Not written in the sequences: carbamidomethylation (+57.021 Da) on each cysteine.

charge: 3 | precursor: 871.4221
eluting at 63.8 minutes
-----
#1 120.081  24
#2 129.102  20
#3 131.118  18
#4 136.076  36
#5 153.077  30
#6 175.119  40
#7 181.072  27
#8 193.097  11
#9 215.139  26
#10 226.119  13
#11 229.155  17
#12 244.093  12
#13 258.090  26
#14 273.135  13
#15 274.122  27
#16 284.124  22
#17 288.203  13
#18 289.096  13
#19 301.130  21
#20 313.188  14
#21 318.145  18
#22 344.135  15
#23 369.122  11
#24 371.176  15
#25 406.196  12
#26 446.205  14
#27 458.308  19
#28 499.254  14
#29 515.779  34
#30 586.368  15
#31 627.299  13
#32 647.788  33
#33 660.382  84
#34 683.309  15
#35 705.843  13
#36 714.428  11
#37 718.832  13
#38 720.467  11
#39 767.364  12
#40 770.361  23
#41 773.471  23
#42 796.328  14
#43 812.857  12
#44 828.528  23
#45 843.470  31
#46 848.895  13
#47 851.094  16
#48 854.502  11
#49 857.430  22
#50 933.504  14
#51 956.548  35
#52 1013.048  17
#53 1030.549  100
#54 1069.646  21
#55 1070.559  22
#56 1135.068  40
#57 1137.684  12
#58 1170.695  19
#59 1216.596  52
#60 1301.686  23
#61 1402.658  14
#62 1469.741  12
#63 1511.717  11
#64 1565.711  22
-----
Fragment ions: 120.081 (immonium F), 136.076 (immonium Y), 153.077 (a1), 175.119 (y1), 181.072 (b1), 226.119 (internal PGA), 258.090 (internal PC), 274.122 (internal CL), 284.124 (internal PDA), 344.135 (b2), 371.176 (internal PCL), 515.779 (y9²⁺), 647.788 (b10-NH3²⁺), 660.382 (y6), 683.309 (b11-NH3²⁺), 718.832 (b12-NH3²⁺), 773.471 (y7), 933.504 (y8), 1030.549 (y9), 1135.068 (y20²⁺), 1216.596 (y21²⁺)
Ranking:
#1 [Carbamyl]-HYEDLERLPDAAEPCLPGALFR (0.90)
Calculated mass: 2611.2489 Da; Backbone bonds with an ion: 7 of 21; Protein match: Integrin alpha-L (ITGAL, P20701); Residues: 999-1020; Taxon: Homo sapiens; Observed mass: 2611.244 Da

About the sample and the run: organism=Homo sapiens. Recorded for this sample: clinical group: histologically normal; time: adult; material: monocytes; extract: basic reversed-phase peptide fractionation; method: basic reversed-phase fractionation, LTQ Orbitrap Elite; fraction: 15. Dissociation method: HCD.